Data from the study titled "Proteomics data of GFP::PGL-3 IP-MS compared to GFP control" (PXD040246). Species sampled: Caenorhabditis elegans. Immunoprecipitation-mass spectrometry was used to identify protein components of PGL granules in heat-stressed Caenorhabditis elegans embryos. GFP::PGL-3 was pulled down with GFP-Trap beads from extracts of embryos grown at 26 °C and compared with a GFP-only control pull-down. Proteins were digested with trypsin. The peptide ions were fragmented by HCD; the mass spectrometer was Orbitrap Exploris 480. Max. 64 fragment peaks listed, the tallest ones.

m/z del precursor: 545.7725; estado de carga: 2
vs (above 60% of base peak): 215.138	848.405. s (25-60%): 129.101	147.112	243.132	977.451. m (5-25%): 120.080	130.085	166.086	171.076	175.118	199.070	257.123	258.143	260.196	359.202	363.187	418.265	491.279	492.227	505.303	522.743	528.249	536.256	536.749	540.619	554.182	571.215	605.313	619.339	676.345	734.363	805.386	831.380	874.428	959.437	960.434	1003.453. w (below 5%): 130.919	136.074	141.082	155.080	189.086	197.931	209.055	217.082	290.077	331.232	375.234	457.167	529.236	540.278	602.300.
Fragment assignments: 147.112 = y1+, 260.196 = y2+, 331.232 = y3+, 418.265 = y4+, 505.303 = y5+, 619.339 = y6+, 734.363 = y7+, 848.405 = y8+, 977.451 = y9+, 243.132 = b2+, 129.101 = y1-H2O+, 130.085 = y1-NH3+, 831.380 = y8-NH3+, 959.437 = y9-H2O+, 960.434 = y9-NH3+, 215.138 = a2+
Possible sequences:
1. IENDNSSAIK, 99%
Mods: none
Chemical formula: C44H75N13O19
Calculated mass: 1089.5302 Da
Matched intensity: 66%
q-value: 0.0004
Taxon: Caenorhabditis elegans
Measured neutral mass: 1089.530 Da
Residues whose order the peaks leave open: none